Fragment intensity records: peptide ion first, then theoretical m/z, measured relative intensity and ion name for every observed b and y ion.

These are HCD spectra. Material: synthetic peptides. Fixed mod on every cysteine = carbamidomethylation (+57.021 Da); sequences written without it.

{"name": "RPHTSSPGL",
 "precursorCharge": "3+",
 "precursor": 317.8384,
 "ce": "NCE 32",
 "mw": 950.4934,
 "mzs": [254.161, 666.332, 132.102, 391.220, 246.638, 373.208, 333.670, 579.300, 196.114, 290.154, 492.268, 561.288],
 "intensities": [999, 689, 599, 450, 260, 220, 180, 180, 170, 140, 100, 90],
 "label": ["b2", "b6", "y1", "b3", "b4++", "y4", "b6++", "b5", "b3++", "b5++", "b4", "y6"]}

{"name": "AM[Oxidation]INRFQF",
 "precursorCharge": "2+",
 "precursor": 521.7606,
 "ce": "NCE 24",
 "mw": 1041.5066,
 "mzs": [824.441, 439.221, 219.080, 711.357, 877.435, 749.376, 166.086, 602.308, 332.164, 294.145, 486.242, 597.314, 375.192, 441.213, 412.724, 301.658, 446.207, 971.477],
 "intensities": [999, 679, 609, 400, 310, 280, 210, 170, 120, 100, 90, 70, 50, 50, 30, 20, 20, 20],
 "label": ["y6", "b7++", "b2", "y5", "b7", "b6", "y1", "b5", "b3", "y2", "y7++", "y4", "b6++", "y3", "y6++", "b5++", "b4", "y7"]}

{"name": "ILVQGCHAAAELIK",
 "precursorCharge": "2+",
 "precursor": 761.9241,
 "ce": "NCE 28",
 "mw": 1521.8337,
 "mzs": [648.840, 227.175, 1069.546, 575.787, 1150.567, 599.306, 147.113, 705.382, 1263.651, 1296.673, 260.197, 326.244, 632.329, 852.494, 1012.524, 715.435, 1376.735, 373.281, 573.361, 879.451, 1021.525],
 "intensities": [999, 644, 599, 377, 333, 311, 289, 289, 289, 289, 244, 178, 133, 133, 111, 89, 89, 44, 44, 44, 44],
 "label": ["y12++", "b2", "y10", "b11++", "b11", "y11++", "y1", "y13++", "b12", "y12", "y2", "b3", "b12++", "y8", "y9", "y7", "b13", "y3", "y5", "b8", "b10"]}

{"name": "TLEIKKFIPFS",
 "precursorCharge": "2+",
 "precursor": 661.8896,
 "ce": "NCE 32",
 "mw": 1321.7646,
 "mzs": [350.171, 215.139, 973.608, 344.182, 860.524, 1108.640, 979.598, 866.513, 253.118, 554.824, 713.456],
 "intensities": [999, 669, 609, 380, 220, 220, 170, 160, 120, 110, 110],
 "label": ["y3", "b2", "b8", "b3", "b7", "y9", "y8", "y7", "y2", "y9++", "b6"]}

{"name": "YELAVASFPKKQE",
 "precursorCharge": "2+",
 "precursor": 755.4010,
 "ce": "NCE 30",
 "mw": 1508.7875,
 "mzs": [293.113, 934.499, 629.362, 406.197, 477.234, 1033.568, 863.462, 609.348, 1104.605, 776.430, 404.214, 576.303, 552.806, 1217.689, 673.869, 681.874, 276.119, 517.287, 148.060, 1234.683, 532.309, 647.340, 467.753, 734.372, 881.440, 1346.731],
 "intensities": [999, 749, 739, 579, 470, 410, 370, 330, 250, 210, 180, 150, 140, 140, 90, 90, 80, 80, 70, 70, 60, 60, 50, 20, 20, 20],
 "label": ["b2", "y8", "y5", "b3", "b4", "y9", "y7", "y11++", "y10", "y6", "y3", "b5", "y10++", "y11", "y12++", "b12++", "y2", "y9++", "y1", "b11", "y4", "b6", "y8++", "b7", "b8", "y12"]}

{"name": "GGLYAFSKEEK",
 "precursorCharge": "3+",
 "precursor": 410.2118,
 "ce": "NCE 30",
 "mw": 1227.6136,
 "mzs": [767.393, 501.251, 620.325, 838.430, 419.719, 384.200, 276.155, 115.050, 533.293, 147.113, 405.198, 1001.494, 228.134, 310.666, 557.793],
 "intensities": [999, 779, 769, 739, 480, 370, 230, 220, 160, 150, 140, 110, 90, 50, 40],
 "label": ["y6", "y8++", "y5", "y7", "y7++", "y6++", "y2", "b2", "y4", "y1", "y3", "y8", "b3", "y5++", "y9++"]}

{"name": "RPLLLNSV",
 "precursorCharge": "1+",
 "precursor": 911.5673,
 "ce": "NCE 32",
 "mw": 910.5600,
 "mzs": [794.488, 254.161, 755.466, 593.413, 707.456, 480.329, 367.245],
 "intensities": [999, 969, 569, 410, 340, 240, 140],
 "label": ["b7", "b2", "y7", "b5", "b6", "b4", "b3"]}